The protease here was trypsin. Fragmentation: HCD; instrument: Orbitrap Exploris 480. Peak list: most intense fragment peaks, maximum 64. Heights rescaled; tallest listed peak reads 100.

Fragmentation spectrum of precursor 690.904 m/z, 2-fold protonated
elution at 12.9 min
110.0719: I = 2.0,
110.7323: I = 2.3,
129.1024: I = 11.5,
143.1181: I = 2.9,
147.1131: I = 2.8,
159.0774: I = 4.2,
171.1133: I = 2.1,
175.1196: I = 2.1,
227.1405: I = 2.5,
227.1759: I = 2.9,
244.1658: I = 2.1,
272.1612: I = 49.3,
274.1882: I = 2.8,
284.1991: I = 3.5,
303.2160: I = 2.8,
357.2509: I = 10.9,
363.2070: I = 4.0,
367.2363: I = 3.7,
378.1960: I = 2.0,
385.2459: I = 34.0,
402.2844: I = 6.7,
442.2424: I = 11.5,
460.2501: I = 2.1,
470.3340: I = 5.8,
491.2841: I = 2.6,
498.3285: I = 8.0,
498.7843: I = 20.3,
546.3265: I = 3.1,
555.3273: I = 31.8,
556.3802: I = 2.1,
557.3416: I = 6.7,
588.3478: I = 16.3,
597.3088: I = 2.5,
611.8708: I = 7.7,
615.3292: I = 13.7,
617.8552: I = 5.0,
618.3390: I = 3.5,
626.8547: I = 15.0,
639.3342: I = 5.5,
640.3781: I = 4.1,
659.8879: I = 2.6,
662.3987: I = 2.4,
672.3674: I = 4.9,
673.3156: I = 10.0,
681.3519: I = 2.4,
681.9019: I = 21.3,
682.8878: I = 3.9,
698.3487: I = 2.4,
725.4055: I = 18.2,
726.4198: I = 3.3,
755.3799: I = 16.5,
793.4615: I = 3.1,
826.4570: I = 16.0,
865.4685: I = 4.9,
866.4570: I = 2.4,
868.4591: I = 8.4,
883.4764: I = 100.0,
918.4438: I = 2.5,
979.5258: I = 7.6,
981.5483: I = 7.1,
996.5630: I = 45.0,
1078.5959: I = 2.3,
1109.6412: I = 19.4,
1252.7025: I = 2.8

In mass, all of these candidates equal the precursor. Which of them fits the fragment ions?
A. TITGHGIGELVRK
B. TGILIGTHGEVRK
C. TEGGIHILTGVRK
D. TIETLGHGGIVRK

Candidate B.

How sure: near certain
Labelled peaks:
110.0719	immonium H
129.1024	y1-H2O
143.1181	GI-CO internal
147.1131	y1
159.0774	b2
171.1133	GI internal
227.1759	IL internal
244.1658	a3
272.1612	b3
284.1991	GIL internal
303.2160	y2
357.2509	a4
363.2070	y6++
367.2363	b4-H2O
385.2459	b4
402.2844	y3
442.2424	y8++
470.3340	a5
498.3285	b5
498.7843	y9++
546.3265	y10-H2O++
555.3273	y10++
588.3478	y5
611.8708	y11++
617.8552	b12++
640.3781	y12++
681.9019	parent-H2O++
725.4055	y6
793.4615	b8
826.4570	y7
865.4685	y8-H2O
866.4570	y8-NH3
883.4764	y8
979.5258	b10
996.5630	y9
1078.5959	b11
1109.6412	y10